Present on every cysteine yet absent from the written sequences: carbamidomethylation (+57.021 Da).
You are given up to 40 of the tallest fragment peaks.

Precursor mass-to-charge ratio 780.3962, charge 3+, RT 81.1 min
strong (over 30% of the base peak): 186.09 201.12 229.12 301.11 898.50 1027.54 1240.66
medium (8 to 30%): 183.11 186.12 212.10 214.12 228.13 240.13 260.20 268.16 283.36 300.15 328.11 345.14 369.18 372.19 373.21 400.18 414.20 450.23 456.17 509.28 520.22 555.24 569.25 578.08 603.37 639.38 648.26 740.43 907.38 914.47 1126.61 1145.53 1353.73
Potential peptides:
  IDANVEDTQLNVESAHTEILK | 99%
Mods: none
Molecular formula: C99H163N27O38
Share of listed intensity explained: 69%
Neutral mass: 2338.167 Da
Peak assignments: [(186.09, "int(AN)"), (186.12, "int(NV-CO)"), (201.12, "a2"), (214.12, "int(NV)"), (228.13, "int(LN)"), (229.12, "b2"), (260.20, "y2"), (300.15, "b3"), (301.11, "int(DAN)"), (345.14, "int(DTQ)"), (400.18, "int(DANV)"), (414.20, "b4"), (603.37, "y5"), (740.43, "y6"), (898.50, "y8"), (1027.54, "y9"), (1126.61, "y10"), (1240.66, "y11"), (1353.73, "y12")]

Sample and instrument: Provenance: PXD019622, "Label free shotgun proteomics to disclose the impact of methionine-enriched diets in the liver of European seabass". Species: Dicentrarchus labrax. Sample conditions: material: liver; time: 85 days of feeding. Digestion of the proteins employed trypsin. These spectra were measured on Q Exactive.